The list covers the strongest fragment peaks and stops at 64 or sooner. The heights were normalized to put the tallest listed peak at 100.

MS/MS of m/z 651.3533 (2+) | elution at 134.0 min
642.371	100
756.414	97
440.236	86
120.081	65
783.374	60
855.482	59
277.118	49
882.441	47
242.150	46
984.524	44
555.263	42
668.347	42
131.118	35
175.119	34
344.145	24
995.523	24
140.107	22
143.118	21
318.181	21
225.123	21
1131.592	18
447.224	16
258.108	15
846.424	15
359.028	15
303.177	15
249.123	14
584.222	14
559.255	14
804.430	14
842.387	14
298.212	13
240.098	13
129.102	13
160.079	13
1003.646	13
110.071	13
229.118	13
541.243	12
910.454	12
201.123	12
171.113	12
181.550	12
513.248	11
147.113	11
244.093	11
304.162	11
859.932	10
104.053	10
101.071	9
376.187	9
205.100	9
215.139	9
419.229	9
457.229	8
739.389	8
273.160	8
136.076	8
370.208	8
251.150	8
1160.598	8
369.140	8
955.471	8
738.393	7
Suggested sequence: GLFEVNPWK[Propionyl]R [85%]
Modified residues: propionylation on K9
Chemical formula: C62H92N16O15
Calculated monoisotopic mass: 1300.6928 Da
Source protein: Adipocyte plasma membrane-associated protein (APMAP, Q9HDC9)
Position in protein: 171-180
Species: Homo sapiens
Precursor neutral mass: 1300.692 Da
Order taken from the database: G1-L2, P7-K9
Interpreted peaks:
642.371	100 y4+
756.414	97 y5+
440.236	86 unassigned
120.081	65 immonium F
783.374	60 unassigned
855.482	59 y6+
277.118	49 unassigned
882.441	47 unassigned
242.150	46 unassigned
984.524	44 y7+
555.263	42 unassigned
668.347	42 unassigned
131.118	35 unassigned
175.119	34 y1+
344.145	24 unassigned
995.523	24 unassigned
140.107	22 unassigned
143.118	21 a2+
318.181	21 b3+
225.123	21 unassigned
1131.592	18 y8+
447.224	16 b4+
258.108	15 unassigned
846.424	15 unassigned
359.028	15 unassigned
303.177	15 unassigned
249.123	14 unassigned
584.222	14 unassigned
559.255	14 unassigned
804.430	14 unassigned
842.387	14 unassigned
298.212	13 unassigned
240.098	13 unassigned
129.102	13 unassigned
160.079	13 unassigned
1003.646	13 unassigned
110.071	13 unassigned
229.118	13 unassigned
541.243	12 unassigned
910.454	12 unassigned
201.123	12 unassigned
171.113	12 b2+
181.550	12 unassigned
513.248	11 unassigned
147.113	11 unassigned
244.093	11 unassigned
304.162	11 unassigned
859.932	10 unassigned
104.053	10 unassigned
101.071	9 unassigned
376.187	9 int(FEV)
205.100	9 unassigned
215.139	9 unassigned
419.229	9 a4+
457.229	8 unassigned
739.389	8 unassigned
273.160	8 unassigned
136.076	8 unassigned
370.208	8 unassigned
251.150	8 unassigned
1160.598	8 unassigned
369.140	8 unassigned
955.471	8 unassigned
738.393	7 unassigned

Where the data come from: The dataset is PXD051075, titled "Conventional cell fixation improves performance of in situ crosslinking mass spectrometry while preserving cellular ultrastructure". Species listed for the study: Escherichia coli and Homo sapiens. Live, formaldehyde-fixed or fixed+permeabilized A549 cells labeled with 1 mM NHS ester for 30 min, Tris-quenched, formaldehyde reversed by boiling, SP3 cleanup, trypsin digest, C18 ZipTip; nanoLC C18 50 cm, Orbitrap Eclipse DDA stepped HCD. Recorded for this sample: strain: A549; material: cells; treatment: 4% formaldehyde fixation; dose: 1 mM labeling reagent; time: 30 min labeling; medium: Ham's F-12K with 10% FBS. Digest: trypsin. Acquisition: HCD on Orbitrap Eclipse.